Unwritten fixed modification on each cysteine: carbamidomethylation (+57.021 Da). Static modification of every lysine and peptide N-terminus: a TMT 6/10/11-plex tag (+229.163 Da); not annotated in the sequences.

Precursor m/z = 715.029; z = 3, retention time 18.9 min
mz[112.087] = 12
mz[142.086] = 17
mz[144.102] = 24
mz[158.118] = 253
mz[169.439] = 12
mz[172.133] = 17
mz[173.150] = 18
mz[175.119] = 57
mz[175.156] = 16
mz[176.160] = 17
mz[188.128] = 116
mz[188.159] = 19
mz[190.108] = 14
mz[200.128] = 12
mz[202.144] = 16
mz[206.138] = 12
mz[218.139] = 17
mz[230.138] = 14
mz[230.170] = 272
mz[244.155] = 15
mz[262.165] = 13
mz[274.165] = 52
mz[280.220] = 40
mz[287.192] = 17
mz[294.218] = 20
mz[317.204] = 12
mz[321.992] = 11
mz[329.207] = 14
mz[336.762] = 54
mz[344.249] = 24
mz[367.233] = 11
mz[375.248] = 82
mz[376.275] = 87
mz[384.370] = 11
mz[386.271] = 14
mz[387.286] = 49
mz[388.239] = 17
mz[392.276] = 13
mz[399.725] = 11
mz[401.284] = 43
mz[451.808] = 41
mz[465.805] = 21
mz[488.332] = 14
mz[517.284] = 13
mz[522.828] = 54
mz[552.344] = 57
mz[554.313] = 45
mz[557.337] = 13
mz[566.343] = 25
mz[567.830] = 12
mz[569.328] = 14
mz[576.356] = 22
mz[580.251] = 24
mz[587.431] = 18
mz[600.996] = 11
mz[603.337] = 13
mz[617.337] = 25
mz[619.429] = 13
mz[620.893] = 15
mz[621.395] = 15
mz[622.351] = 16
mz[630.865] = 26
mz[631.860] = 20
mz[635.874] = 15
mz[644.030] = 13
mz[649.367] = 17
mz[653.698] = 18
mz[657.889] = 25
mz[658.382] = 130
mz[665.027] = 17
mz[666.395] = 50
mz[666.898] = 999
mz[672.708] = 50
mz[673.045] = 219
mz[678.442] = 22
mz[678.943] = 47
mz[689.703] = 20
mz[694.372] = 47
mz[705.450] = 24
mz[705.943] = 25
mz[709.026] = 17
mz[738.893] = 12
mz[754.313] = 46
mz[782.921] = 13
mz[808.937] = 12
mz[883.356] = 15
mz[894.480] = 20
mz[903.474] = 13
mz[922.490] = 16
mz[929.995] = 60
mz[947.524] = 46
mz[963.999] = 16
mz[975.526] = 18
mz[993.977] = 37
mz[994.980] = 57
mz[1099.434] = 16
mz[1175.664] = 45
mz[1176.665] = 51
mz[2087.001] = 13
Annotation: y1+ +R (175.119), y5+ (580.251), y7+ +SS (754.313), y8+ +E (883.356), y10+ +SE (1099.434), b1+ +K (587.431), b1++ (294.218), b3++ +LT (401.284), b4++ +E (465.805), b5++ +N (522.828), b6++ +S (566.343), b7++ +E (630.865), b9++ +ES (738.893), b3-H2O++ (392.276), b6-H2O++ (557.337), b7-NH3++ (622.351), b11-H2O++ (808.937), precursor-H2O+++ (709.026), imm. R-NH3 (112.087), cleaved tag (230.170)
Potential peptides: {"KLTENSEESSASCSR": 0.90}
Formula: C80[13C]8H149N23[15N]2O34S
Theoretical neutral mass: 2142.0629 Da
Intensity explained: 17%
Backbone bonds with an ion: 10 of 14
Protein: CWF19-like protein 2 (Cwf19l2, Q8BG79)
Protein positions: 400-414
Organism: Mus musculus

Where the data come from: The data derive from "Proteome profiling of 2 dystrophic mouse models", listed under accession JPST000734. Species sampled: Mus musculus. Recorded for this sample: strain: C57BL/6 background; material: tibialis anterior muscle; health: mixed: healthy and Duchenne muscular dystrophy models; multiplexed genotypes: wild type, mdx, mdx52 (3 mice each); fraction: IEF fraction 71. Protease used: trypsin. Fragment spectra were generated by HCD and measured on Q Exactive.